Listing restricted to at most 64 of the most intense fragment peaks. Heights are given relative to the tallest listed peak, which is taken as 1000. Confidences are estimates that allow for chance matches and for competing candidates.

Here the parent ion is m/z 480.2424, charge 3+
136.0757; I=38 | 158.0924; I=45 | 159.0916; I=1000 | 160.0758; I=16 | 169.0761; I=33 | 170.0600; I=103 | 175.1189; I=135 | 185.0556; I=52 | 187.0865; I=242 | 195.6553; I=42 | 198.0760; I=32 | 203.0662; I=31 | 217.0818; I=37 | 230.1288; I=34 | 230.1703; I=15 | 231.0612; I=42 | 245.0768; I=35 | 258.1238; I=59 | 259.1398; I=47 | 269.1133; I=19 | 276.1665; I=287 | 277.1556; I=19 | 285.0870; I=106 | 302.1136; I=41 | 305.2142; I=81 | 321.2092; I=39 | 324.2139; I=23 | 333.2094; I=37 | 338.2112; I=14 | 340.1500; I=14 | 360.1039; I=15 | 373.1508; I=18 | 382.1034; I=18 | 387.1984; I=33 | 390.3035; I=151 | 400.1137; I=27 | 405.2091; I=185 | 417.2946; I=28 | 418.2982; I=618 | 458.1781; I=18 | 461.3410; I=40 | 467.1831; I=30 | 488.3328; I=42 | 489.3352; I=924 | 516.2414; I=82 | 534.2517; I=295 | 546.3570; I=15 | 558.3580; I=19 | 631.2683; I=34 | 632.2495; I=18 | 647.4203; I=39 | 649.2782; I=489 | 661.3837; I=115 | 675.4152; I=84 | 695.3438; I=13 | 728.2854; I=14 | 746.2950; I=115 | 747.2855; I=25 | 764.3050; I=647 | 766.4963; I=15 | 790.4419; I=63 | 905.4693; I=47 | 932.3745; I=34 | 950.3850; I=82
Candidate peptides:
1) [TMTpro]-IAWDDEETR [0.99]
Molecular formula: C56[13C]7H96N14[15N]2O22; Theoretical neutral mass: 1437.7061 Da; Precursor error: -0.5 ppm; Share of listed intensity explained: 84%; Bonds covered: 8 of 8; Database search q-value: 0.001; Measured neutral mass: 1437.705 Da
Interpreted peaks: y1 175.1189 | y2 276.1665 | y3 405.2091 | y4 534.2517 | y5 649.2782 | y6 764.3050 | y7 950.3850 | b1 418.2982 | b2 489.3352 | b3 675.4152 | b4 790.4419 | b5 905.4693 | y1-17 158.0924 | y2-17 259.1398 | y3-18 387.1984 | y4-18 516.2414 | y5-18 631.2683 | y5-17 632.2495 | y6-18 746.2950 | y6-17 747.2855 | y7-18 932.3745 | y7-17^2 467.1831 | a1 390.3035 | a2 461.3410 | a3 647.4203 | internal DD-28 203.0662 | internal DE-28 217.0818 | internal AW-28 230.1288 | internal DD 231.0612 | internal DE 245.0768 | internal AW 258.1238 | internal WD 302.1136 | internal DDE 360.1039 | internal AWD 373.1508 | imm W 159.0916 | intact tag 305.2142

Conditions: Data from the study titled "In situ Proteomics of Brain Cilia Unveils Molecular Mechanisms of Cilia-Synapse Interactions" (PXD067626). Species sampled: Mus musculus. Digest: trypsin. Ions fragmented via HCD.